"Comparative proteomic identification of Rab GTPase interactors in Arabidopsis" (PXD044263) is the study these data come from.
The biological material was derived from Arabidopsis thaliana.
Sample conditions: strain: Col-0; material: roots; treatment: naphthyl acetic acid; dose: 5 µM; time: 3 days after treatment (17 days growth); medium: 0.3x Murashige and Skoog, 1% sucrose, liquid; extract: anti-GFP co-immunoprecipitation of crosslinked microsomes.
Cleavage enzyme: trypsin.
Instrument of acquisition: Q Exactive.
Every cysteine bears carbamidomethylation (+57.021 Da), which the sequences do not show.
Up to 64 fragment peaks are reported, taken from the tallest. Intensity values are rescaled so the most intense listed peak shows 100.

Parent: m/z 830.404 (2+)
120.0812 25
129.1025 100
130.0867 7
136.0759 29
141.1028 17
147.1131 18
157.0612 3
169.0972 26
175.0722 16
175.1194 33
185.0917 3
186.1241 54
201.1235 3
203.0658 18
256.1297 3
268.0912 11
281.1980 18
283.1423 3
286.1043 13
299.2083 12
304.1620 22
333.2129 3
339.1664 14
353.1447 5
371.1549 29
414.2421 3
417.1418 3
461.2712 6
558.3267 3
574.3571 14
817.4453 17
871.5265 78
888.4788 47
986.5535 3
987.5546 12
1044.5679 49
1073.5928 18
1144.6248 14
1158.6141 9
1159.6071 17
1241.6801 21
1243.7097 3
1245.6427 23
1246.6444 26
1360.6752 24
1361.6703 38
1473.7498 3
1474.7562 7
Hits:
1) DSTDPASDPSILQSVK: 0.99
Modified residues: none; Molecular formula: C69H114N18O29; Theoretical neutral mass: 1658.7999 Da; Bond coverage: 10 of 15; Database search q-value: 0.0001; Residues whose order the peaks leave open: D1-S2, T3-D4, P9-I11, S14-V15
Ions assigned:
  129.1025 y1-H2O
  871.5265 y8
  371.1549 internal DPAS
  1241.6801 y12
  1073.5928 y10
  203.0658 b2
  147.1131 y1
  175.0722 a2
  1144.6248 y11
  574.3571 y5
  286.1043 b3-H2O
  130.0867 y1-NH3
  461.2712 y4
  333.2129 y3
  256.1297 internal PAS
  986.5535 y9